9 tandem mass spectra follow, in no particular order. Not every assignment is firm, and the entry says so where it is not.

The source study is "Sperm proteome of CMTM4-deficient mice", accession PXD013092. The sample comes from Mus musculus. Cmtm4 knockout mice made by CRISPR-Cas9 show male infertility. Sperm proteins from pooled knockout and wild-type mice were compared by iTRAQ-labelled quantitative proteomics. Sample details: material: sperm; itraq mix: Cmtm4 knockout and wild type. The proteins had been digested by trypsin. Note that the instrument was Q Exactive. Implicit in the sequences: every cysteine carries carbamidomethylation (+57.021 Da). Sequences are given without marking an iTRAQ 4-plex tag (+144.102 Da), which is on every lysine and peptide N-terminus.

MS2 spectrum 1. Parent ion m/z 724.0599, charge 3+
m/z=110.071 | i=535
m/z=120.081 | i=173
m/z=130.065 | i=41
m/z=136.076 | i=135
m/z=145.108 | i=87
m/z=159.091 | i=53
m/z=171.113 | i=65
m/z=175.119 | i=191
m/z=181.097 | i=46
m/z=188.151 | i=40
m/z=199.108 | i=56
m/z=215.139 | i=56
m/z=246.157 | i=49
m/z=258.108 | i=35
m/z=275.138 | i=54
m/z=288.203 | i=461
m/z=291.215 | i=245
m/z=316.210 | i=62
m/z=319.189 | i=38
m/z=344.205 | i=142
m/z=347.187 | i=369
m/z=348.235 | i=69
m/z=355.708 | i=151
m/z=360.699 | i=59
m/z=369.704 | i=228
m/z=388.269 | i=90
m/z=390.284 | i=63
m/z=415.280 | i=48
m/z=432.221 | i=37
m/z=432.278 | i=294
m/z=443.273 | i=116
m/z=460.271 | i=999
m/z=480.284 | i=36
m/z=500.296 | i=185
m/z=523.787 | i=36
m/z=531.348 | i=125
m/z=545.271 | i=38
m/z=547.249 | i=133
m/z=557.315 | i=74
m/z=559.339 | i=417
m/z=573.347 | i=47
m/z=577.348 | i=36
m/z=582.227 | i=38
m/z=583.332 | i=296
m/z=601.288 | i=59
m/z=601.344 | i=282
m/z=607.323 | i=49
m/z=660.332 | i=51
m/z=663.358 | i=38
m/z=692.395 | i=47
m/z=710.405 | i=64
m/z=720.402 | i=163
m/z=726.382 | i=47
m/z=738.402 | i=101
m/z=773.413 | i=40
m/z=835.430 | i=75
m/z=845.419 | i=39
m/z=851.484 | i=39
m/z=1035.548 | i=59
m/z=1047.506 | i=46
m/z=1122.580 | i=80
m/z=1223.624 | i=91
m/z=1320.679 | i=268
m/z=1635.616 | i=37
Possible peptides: not identified

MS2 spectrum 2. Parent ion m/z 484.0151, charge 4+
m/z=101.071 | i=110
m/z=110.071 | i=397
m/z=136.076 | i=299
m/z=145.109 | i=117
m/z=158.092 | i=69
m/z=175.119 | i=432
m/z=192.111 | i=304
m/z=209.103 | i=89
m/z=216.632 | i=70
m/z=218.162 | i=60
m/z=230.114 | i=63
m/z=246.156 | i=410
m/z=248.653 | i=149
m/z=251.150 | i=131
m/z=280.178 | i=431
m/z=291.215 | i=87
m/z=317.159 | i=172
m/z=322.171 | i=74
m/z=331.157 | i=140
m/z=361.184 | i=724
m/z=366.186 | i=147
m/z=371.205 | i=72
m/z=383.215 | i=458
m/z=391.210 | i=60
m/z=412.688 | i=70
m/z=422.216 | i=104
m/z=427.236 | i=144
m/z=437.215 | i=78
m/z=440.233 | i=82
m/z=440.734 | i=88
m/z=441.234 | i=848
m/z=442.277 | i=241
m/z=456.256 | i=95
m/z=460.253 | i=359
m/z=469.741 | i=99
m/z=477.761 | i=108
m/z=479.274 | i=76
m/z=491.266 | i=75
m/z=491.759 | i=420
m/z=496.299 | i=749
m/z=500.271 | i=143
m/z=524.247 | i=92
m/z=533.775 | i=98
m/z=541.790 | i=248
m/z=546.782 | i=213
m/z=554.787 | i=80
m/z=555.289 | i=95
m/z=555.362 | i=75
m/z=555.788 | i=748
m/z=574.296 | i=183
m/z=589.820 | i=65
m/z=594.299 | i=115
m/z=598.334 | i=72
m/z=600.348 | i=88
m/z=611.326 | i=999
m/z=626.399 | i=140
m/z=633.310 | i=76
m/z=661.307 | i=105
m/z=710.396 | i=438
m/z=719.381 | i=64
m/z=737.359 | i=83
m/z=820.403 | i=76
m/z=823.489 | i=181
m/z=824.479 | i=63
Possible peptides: no confident match

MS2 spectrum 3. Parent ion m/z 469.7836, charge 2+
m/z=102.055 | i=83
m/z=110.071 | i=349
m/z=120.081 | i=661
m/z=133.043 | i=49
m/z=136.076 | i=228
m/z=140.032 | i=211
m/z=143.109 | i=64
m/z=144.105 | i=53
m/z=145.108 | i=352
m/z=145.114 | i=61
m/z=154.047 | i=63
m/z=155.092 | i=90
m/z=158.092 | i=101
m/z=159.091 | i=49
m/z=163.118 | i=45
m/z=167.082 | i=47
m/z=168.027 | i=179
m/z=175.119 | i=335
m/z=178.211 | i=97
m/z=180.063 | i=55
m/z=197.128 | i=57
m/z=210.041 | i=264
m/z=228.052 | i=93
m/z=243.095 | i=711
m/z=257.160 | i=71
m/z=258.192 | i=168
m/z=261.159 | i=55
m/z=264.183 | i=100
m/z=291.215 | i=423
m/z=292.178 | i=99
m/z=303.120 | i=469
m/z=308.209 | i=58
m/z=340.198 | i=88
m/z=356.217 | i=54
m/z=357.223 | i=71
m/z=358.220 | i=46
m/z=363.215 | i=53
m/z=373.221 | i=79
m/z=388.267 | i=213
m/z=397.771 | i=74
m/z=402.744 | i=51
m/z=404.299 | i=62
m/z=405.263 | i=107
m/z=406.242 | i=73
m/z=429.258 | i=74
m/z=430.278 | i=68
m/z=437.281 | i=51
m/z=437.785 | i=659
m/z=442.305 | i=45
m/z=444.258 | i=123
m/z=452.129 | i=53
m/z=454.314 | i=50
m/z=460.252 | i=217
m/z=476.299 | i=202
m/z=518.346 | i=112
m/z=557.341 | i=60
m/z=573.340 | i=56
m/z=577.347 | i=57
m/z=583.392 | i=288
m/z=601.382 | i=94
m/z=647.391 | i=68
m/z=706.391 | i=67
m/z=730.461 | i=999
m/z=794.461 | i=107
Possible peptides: none found

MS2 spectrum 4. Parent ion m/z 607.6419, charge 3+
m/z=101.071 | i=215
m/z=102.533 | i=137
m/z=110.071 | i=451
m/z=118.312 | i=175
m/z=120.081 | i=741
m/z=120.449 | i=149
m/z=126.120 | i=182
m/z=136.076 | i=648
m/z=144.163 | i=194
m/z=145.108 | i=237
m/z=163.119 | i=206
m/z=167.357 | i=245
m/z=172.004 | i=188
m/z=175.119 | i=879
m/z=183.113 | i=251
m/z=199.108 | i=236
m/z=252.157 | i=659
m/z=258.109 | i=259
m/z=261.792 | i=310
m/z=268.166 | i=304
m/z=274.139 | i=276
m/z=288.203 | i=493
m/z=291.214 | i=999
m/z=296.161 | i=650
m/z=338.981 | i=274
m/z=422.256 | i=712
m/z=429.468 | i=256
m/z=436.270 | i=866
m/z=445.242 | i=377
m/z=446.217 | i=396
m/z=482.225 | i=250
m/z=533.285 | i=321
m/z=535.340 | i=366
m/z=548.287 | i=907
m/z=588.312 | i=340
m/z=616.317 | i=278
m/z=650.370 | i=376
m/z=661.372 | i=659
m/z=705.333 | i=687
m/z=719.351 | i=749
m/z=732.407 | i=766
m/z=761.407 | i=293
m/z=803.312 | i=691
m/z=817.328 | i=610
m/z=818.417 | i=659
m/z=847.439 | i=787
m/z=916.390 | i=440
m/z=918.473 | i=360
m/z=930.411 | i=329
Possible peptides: no peptide assigned

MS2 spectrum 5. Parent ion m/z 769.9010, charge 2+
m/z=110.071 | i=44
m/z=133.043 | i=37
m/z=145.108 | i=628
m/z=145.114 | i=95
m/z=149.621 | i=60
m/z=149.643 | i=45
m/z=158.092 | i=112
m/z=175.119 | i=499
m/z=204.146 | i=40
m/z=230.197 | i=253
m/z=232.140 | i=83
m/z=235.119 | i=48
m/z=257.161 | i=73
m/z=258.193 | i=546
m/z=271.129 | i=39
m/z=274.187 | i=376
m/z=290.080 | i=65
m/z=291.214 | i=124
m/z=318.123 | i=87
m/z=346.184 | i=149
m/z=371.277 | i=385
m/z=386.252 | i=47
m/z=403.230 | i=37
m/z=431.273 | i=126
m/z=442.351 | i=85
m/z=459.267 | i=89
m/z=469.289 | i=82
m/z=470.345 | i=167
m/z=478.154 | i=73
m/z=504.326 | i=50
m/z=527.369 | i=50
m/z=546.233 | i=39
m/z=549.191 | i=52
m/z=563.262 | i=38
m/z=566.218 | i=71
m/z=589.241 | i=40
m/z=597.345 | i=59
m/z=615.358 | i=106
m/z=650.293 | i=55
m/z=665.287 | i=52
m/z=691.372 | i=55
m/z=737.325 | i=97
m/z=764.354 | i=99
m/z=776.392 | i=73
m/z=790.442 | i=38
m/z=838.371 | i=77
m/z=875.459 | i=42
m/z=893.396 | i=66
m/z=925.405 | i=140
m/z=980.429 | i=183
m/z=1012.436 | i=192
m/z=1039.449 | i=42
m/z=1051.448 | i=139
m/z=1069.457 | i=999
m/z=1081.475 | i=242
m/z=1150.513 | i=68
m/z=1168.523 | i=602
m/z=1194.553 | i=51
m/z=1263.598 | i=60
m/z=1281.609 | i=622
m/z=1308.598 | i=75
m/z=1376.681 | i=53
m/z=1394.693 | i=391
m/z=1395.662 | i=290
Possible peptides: no peptide assigned

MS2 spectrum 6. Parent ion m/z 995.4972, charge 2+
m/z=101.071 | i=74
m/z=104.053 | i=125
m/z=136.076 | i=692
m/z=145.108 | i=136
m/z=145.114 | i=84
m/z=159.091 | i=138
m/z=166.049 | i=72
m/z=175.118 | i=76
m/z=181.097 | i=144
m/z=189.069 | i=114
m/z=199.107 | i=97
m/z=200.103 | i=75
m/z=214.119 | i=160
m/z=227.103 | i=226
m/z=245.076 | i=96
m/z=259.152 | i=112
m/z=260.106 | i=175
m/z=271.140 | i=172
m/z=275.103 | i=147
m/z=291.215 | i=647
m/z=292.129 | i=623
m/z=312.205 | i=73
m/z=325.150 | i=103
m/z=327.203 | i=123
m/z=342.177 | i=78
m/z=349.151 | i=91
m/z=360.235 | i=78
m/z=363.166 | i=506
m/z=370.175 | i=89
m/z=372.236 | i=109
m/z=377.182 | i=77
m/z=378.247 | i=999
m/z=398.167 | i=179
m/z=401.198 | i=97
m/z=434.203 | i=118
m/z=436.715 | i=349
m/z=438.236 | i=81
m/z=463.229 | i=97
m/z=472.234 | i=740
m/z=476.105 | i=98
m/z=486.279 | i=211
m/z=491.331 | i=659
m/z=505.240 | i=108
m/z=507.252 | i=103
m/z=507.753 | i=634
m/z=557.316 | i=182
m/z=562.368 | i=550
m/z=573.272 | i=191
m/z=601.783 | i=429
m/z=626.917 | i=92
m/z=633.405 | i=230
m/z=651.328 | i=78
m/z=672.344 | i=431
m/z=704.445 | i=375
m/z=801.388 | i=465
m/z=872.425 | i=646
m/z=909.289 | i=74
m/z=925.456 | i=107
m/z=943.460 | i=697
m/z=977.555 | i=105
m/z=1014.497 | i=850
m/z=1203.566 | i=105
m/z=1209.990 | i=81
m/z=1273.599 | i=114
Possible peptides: unidentified

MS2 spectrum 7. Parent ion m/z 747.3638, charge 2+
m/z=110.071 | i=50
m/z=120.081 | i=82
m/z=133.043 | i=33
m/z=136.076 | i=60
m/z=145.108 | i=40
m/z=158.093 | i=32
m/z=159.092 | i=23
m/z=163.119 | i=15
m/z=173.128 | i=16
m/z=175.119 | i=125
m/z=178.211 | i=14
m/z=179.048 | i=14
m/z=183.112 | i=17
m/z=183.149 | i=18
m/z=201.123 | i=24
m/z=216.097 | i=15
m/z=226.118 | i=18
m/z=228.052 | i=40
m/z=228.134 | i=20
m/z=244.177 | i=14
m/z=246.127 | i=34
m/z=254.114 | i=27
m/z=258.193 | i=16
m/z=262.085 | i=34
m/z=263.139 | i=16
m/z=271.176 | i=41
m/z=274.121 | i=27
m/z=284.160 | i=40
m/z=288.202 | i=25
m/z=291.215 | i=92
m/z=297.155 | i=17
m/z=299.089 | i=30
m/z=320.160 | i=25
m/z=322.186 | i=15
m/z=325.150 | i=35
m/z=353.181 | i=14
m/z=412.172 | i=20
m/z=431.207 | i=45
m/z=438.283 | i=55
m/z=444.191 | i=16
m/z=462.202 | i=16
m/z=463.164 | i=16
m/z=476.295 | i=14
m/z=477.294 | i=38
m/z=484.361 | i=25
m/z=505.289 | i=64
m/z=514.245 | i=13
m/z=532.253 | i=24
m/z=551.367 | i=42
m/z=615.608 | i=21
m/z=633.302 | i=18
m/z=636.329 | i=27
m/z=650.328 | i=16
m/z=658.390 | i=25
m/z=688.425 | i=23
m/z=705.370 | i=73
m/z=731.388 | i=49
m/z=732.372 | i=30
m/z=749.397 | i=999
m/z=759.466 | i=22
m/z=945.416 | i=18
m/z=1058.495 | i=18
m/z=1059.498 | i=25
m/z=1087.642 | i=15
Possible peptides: unidentified

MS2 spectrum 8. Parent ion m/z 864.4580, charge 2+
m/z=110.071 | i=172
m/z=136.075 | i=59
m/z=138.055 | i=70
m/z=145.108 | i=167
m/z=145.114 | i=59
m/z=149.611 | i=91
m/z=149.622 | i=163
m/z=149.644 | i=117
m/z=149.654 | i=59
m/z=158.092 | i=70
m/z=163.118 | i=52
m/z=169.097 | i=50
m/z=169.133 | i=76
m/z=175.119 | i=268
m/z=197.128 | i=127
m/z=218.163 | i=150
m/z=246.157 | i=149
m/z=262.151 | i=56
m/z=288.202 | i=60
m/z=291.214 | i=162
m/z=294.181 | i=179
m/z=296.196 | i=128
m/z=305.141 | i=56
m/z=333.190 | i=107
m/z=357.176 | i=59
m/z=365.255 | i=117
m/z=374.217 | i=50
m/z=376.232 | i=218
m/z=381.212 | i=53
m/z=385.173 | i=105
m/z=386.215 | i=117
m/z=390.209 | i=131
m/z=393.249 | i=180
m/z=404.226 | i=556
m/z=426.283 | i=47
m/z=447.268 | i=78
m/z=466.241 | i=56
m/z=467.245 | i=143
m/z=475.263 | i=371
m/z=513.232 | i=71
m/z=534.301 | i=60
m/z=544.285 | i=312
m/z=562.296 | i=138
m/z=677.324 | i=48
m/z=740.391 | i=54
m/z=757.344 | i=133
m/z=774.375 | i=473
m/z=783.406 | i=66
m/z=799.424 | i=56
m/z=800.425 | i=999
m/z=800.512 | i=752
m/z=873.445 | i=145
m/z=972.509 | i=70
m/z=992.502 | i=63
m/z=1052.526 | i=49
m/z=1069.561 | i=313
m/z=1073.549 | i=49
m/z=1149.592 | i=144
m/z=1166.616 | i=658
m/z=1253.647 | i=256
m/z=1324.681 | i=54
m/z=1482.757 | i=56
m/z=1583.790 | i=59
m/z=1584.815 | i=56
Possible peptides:
#1 TSAASPPVVPSAEQSR | 0.90
Calculated monoisotopic mass: 1726.8972 Da | Share of listed intensity explained: 62%
Assigned peaks: 1166.62 (y11), 404.23 (b3), 774.38 (y7), 475.26 (b4), 1069.56 (y10), 544.29 (b5-H2O), 175.12 (y1), 1253.65 (y12), 376.23 (a3), 393.25 (internal-PPVV), 294.18 (internal-PPV), 145.11 (tag ion), 218.16 (a1), 246.16 (b1), 873.45 (y8), 1149.59 (y11-NH3), 562.30 (b5), 757.34 (y7-NH3), 390.21 (y3), 296.20 (internal-PVV), 197.13 (internal-PV), 386.22 (b3-H2O), 333.19 (b2), 385.17 (internal-PSAE), 447.27 (a4), 169.13 (internal-PV-CO), 513.23 (internal-PSAEQ), 158.09 (y1-NH3), 972.51 (y9), 534.30 (a5), 1482.76 (y15), 262.15 (y2), 1324.68 (y13), 381.21 (internal-SPPV), 677.32 (y6)

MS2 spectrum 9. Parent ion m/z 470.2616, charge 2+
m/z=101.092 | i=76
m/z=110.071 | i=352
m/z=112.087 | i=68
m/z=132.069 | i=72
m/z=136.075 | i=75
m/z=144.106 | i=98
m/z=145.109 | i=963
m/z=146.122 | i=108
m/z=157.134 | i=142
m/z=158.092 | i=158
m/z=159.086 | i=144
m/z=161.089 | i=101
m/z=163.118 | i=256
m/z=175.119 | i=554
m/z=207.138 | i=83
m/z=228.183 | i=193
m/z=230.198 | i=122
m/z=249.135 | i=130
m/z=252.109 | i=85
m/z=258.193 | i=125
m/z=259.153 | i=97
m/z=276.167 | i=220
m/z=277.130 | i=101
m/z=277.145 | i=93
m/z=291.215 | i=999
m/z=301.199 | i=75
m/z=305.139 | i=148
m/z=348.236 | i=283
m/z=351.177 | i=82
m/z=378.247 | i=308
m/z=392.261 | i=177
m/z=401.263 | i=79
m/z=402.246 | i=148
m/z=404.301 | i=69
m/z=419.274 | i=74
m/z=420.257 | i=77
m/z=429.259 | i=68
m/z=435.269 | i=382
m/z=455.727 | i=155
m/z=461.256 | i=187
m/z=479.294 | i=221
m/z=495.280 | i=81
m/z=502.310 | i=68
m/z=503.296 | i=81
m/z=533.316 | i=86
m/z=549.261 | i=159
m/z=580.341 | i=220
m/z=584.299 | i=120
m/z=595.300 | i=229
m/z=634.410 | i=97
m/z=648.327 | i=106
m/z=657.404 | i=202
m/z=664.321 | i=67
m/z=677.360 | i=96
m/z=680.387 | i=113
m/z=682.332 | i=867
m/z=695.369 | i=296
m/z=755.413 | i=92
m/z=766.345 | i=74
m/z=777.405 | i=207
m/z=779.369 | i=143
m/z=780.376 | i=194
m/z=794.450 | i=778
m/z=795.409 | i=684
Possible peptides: unassigned